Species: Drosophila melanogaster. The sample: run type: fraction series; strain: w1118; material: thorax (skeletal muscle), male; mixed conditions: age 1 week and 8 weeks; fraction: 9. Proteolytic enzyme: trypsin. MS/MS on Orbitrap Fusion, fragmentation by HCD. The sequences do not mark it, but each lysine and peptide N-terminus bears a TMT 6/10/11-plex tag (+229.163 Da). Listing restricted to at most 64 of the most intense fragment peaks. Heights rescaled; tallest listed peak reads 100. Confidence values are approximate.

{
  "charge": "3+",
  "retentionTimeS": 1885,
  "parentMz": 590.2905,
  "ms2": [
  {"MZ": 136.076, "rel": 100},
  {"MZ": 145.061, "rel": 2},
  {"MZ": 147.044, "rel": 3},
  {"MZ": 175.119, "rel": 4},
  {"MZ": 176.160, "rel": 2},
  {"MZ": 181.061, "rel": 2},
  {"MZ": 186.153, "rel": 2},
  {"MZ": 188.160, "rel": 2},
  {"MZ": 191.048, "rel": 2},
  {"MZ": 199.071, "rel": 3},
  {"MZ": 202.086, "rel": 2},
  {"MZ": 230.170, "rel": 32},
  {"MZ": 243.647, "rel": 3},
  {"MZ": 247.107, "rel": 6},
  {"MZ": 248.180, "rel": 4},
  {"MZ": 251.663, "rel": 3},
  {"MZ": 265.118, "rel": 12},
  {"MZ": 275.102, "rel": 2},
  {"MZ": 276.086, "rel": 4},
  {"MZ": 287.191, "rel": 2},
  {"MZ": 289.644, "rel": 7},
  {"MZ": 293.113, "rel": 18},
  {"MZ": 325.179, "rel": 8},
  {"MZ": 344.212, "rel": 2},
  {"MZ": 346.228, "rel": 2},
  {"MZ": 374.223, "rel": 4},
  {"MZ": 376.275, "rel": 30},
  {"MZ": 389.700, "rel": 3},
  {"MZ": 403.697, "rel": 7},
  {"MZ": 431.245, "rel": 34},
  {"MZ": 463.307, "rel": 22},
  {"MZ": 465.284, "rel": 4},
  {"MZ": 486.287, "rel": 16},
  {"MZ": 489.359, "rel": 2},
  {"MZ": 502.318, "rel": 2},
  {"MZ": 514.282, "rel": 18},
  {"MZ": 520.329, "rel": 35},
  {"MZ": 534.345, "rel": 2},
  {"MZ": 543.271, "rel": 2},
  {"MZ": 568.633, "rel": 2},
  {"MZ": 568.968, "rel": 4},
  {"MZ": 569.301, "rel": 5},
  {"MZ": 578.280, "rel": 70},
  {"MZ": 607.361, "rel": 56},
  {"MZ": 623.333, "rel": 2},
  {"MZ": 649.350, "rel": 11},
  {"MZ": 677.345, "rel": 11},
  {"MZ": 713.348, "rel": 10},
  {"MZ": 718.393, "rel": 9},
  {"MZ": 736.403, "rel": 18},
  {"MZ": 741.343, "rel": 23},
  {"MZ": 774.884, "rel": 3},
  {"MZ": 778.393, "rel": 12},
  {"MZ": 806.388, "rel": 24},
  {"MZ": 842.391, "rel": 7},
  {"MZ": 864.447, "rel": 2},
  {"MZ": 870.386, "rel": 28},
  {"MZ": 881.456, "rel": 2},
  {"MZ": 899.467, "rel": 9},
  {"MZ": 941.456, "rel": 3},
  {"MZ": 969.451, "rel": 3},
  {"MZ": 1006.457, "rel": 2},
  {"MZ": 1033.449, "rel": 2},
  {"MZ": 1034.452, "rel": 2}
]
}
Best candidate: GSGM(ox)YEYESGSK - 90%
Calculated mass: 1767.8391 Da
Matched intensity: 81%
Bonds covered: 11 of 11
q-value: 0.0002
Observed mass: 1767.850 Da
Assigned peaks: 136.076 -> imm Y; 145.061 -> internal SG; 230.170 -> cleaved tag; 251.663 -> y3-H2O^2; 265.118 -> internal YE-CO; 275.102 -> internal YE-H2O; 287.191 -> b1; 293.113 -> internal YE; 346.228 -> a2; 374.223 -> b2; 376.275 -> y1; 431.245 -> b3; 463.307 -> y2; 502.318 -> y3-H2O; 514.282 -> b4-CH4SO; 520.329 -> y3; 578.280 -> b4; 607.361 -> y4; 677.345 -> b5-CH4SO; 713.348 -> a5; 718.393 -> y5-H2O; 736.403 -> y5; 741.343 -> b5; 806.388 -> b6-CH4SO; 842.391 -> a6; 870.386 -> b6; 881.456 -> y6-H2O; 899.467 -> y6; 969.451 -> b7-CH4SO; 1033.449 -> b7; 1034.452 -> b7 iso1